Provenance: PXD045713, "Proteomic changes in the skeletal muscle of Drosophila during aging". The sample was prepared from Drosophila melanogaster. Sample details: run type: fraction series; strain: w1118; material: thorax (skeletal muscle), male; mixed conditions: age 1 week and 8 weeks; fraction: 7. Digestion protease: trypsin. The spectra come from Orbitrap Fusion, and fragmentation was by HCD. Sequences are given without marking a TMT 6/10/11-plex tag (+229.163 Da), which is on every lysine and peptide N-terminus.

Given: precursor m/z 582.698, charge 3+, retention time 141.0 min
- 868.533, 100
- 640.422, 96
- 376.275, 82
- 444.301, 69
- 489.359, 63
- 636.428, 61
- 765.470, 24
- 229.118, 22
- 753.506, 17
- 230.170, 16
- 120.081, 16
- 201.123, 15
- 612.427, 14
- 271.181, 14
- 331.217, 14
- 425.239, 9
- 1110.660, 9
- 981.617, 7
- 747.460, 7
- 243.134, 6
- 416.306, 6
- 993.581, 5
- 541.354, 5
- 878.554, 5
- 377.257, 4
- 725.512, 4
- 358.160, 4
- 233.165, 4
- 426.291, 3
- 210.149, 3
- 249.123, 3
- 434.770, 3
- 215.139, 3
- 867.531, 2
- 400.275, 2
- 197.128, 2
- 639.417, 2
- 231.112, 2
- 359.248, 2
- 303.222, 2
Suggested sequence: TLPVIDLEFLK (0.99)
Modified residues: only the fixed ones; Monoisotopic mass: 1745.0745 Da; Explained intensity: 95%; Bond coverage: 10 of 10; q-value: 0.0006; Protein's organism: Drosophila melanogaster; Observed mass: 1745.072 Da; Stretches of unproven order: none
Interpreted peaks:
  120.081 F immonium
  197.128 PV internal
  201.123 ID-CO internal
  215.139 LE-CO internal
  229.118 ID internal
  230.170 intact tag
  243.134 LE internal
  303.222 a1+
  331.217 b1+
  358.160 DLE internal
  359.248 y1-NH3+
  376.275 y1+
  416.306 a2+
  425.239 PVID internal
  426.291 b2-H2O+
  444.301 b2+
  489.359 y2+
  541.354 b3+
  612.427 a4+
  636.428 y3+
  640.422 b4+
  725.512 a5+
  747.460 y4-H2O+
  753.506 b5+
  765.470 y4+
  868.533 b6+
  878.554 y5+
  981.617 b7+
  993.581 y6+
  1110.660 b8+